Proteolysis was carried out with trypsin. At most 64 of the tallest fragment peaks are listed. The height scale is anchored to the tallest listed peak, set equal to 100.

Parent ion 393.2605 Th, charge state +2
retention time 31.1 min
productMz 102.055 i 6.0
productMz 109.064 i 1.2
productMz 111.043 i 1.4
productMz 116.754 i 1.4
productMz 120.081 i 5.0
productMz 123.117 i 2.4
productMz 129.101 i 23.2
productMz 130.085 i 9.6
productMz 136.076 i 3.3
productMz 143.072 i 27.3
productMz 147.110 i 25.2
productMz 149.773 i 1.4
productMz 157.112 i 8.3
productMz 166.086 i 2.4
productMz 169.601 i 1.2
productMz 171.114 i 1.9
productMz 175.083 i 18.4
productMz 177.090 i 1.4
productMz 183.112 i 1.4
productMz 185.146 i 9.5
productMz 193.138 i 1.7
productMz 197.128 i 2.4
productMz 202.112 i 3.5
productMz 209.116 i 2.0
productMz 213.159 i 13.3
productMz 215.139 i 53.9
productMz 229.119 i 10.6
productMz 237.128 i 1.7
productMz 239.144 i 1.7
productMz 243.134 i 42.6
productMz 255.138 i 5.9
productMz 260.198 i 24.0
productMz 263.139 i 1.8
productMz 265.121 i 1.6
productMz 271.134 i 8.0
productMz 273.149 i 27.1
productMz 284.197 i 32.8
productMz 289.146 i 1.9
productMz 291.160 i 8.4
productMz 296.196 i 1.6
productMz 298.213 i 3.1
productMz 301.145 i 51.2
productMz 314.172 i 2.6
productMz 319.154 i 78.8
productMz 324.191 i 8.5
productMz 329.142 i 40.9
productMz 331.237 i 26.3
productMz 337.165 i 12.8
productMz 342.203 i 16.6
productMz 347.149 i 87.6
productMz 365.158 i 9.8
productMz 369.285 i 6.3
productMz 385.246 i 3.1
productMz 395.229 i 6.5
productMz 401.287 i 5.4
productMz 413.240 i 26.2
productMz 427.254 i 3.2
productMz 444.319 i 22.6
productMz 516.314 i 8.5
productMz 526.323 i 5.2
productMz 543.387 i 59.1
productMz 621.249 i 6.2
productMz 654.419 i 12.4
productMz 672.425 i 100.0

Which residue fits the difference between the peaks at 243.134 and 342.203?
Gap of 99.069 observed, consistent with residue mass 99.068 for valine (V).

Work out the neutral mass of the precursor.
Neutral mass = 2 × (m/z − 1.00728) = 784.506 Da.

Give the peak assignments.
147.110 (y1), 260.198 (y2), 331.237 (y3), 444.319 (y4), 543.387 (y5), 672.425 (y6), 243.134 (b2), 342.203 (b3), 526.323 (b5), 129.101 (y1-H2O), 130.085 (y1-NH3), 654.419 (y6-H2O), 324.191 (b3-H2O), 215.139 (a2), 213.159 (internal VL), 229.119 (internal EV), 284.197 (internal VLA), 298.213 (internal LAI), 413.240 (internal EVLA), 102.055 (imm(E))

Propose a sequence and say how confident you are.
IEVLAIK [high, 99%]

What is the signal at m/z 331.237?
For m/z 331.237, the assignment is y3: the last 3 residues (AIK), charge 1+.

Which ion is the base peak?
Ion y6 is the peak at m/z 672.425: the last 6 residues (EVLAIK), charge 1+.

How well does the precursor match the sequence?
The calculated m/z equals 393.2602; accordingly, the error equals +0.8 ppm.